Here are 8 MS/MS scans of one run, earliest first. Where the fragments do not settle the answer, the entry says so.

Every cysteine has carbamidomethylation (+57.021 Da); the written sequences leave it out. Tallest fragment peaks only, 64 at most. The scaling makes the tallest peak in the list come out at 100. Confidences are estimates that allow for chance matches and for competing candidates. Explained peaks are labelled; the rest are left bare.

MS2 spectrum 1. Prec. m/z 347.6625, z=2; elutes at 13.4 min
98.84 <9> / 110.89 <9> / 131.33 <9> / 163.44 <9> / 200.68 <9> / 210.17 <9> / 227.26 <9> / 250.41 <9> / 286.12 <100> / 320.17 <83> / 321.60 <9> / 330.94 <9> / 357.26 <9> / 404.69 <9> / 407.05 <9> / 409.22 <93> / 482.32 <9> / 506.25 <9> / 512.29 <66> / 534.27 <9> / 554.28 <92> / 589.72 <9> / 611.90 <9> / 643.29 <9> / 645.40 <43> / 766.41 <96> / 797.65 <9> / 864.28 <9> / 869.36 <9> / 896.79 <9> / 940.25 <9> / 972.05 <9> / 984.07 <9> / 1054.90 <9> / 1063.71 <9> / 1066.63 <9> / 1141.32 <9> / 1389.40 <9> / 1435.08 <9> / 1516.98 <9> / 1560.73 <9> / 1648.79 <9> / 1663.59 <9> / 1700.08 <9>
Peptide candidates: not identified

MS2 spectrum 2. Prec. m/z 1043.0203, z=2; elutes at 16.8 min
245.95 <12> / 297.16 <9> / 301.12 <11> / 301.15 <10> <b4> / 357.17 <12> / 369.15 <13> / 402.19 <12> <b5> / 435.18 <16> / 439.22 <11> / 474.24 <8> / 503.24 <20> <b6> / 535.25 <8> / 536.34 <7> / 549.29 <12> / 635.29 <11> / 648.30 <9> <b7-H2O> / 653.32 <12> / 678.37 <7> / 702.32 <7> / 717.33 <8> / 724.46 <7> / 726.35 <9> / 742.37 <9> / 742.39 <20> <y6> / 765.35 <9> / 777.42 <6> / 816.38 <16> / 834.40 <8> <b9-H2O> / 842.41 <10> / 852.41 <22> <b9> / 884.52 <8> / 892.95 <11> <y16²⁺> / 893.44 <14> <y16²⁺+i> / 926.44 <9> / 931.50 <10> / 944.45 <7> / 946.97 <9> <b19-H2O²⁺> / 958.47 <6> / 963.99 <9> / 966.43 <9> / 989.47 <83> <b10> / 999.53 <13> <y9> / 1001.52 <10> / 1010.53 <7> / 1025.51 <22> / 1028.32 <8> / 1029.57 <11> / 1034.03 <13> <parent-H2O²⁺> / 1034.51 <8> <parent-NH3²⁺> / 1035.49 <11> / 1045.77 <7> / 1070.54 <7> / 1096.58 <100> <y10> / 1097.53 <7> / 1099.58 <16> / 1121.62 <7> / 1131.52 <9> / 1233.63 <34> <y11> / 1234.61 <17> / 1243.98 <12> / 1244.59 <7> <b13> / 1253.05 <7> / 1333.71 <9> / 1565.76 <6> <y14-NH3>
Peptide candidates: {"GSGVTTYSVHPGTVHSELTR": "good, 90%"}

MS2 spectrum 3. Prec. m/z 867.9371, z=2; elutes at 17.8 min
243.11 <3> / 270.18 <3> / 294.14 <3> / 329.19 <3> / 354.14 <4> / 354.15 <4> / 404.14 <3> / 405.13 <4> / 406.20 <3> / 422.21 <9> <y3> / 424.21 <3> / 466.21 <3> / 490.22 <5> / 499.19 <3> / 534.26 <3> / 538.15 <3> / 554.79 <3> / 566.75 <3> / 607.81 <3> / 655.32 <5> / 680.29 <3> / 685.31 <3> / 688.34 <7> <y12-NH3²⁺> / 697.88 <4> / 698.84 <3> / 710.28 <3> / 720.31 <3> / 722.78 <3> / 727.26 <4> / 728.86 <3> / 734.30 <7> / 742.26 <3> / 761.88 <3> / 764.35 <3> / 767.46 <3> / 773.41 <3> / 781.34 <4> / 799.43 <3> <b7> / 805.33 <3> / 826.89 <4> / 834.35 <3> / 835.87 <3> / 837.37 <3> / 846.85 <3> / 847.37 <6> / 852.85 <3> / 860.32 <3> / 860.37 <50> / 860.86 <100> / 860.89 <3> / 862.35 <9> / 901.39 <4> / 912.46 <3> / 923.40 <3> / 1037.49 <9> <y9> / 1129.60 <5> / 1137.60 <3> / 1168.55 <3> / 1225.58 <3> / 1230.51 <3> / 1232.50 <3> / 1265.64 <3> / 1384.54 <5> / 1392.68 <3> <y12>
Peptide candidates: {"TIQQNITEQASVM[Oxidation]QK": "speculative, 35%"}

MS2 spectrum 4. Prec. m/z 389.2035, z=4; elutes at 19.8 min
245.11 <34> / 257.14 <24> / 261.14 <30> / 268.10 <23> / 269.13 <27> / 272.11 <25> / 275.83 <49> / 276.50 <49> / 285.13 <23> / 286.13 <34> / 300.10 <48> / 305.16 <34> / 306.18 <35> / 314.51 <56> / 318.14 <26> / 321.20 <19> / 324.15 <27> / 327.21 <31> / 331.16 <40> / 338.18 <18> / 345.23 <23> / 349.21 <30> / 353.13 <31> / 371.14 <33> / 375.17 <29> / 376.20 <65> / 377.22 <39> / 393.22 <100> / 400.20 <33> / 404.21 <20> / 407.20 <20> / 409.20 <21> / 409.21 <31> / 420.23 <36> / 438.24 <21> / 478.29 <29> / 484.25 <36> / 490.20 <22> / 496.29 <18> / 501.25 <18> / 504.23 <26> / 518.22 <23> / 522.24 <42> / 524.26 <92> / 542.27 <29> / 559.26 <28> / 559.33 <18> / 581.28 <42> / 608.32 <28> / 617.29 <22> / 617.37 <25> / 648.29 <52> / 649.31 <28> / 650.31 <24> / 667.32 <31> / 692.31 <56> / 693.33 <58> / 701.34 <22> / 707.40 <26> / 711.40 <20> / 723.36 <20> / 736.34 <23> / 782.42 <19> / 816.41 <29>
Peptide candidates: no reliable match

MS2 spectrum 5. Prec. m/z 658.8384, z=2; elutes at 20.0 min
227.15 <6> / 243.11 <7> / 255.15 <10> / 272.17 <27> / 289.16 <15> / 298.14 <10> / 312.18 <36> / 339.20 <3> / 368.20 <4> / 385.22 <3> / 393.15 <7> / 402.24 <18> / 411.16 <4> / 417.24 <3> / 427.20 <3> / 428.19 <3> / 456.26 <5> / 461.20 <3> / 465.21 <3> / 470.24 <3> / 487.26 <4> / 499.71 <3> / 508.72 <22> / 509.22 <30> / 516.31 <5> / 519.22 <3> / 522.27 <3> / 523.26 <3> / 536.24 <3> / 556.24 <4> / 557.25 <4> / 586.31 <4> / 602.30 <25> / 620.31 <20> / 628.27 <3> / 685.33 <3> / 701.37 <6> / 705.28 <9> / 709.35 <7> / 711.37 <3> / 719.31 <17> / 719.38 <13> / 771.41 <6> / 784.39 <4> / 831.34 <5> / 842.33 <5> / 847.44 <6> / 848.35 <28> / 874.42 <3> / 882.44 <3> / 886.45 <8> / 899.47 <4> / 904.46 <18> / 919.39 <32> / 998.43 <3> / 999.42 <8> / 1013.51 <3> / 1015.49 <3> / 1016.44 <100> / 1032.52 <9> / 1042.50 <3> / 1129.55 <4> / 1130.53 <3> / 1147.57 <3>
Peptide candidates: no confident match

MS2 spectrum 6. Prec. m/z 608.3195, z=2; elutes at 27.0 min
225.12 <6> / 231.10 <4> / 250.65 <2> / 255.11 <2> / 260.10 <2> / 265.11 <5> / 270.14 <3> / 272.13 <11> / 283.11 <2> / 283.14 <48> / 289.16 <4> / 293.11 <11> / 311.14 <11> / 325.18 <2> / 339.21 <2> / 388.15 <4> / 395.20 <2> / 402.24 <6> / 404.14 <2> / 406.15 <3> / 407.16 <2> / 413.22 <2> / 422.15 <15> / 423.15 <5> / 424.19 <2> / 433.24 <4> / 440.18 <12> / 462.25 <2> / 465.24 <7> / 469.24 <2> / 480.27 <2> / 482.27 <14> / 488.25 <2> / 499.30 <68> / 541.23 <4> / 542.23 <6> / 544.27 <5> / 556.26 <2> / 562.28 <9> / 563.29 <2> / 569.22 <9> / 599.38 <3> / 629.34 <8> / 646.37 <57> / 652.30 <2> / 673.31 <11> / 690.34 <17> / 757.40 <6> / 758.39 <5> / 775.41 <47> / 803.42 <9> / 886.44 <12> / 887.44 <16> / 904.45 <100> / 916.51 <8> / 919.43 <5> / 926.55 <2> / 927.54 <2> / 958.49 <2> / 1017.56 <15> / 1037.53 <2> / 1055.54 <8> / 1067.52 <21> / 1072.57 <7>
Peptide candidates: no reliable match
Several fragments fit a peptide of similar m/z: FYEEFPINR (2+, m/z 607.79): 289.16 y2, 311.14 b2, 402.24 y3, 440.18 b3, 499.30 y4, 569.22 b4, 646.37 y5, 775.41 y6, 904.45 y7, 1067.52 y8

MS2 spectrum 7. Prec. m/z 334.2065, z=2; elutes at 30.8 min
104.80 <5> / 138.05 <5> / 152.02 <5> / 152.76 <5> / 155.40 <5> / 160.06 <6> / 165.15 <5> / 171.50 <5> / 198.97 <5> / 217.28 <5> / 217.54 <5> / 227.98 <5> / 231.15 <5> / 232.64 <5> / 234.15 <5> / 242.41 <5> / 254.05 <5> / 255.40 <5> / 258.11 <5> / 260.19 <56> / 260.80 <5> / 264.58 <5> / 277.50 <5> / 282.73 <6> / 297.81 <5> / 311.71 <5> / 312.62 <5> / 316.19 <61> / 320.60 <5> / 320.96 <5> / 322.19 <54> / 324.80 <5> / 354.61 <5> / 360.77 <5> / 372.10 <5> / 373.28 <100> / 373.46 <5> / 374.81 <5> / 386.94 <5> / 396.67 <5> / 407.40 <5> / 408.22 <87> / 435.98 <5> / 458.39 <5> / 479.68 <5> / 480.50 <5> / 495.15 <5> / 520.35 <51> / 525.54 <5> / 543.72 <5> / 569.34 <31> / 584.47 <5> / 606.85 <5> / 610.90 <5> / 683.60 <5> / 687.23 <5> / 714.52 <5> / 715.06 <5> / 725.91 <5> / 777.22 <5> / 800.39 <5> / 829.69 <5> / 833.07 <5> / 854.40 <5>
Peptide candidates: no reliable match

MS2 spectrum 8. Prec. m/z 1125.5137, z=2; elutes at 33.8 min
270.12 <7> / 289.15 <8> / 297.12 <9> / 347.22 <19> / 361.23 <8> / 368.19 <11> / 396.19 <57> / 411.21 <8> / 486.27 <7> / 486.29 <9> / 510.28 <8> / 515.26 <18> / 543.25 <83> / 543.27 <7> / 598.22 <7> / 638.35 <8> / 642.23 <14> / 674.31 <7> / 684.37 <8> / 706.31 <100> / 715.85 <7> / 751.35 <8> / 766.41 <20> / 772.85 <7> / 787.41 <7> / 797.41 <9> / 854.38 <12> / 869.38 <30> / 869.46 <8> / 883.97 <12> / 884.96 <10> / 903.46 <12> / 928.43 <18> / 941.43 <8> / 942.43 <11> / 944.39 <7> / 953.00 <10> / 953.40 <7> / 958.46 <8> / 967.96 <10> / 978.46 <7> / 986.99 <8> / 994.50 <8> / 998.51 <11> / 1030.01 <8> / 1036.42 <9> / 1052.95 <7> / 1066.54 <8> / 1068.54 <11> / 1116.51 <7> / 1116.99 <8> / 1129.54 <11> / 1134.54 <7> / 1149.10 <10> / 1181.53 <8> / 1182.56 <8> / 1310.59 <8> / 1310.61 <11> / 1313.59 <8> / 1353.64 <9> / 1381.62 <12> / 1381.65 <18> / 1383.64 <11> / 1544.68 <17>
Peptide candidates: no confident match

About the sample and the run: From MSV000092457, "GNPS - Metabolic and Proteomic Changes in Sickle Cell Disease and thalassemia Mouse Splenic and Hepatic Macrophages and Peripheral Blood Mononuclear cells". Organism(s): Mus musculus. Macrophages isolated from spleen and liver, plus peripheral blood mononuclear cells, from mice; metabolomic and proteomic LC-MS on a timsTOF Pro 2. Conditions of this sample: material: spleen macrophages; health: beta-thalassemia; genotype: Hbbth3/+ (heterozygous beta1/beta2 globin deletion). The sample was digested using trypsin. Acquisition was done on timsTOF Pro 2.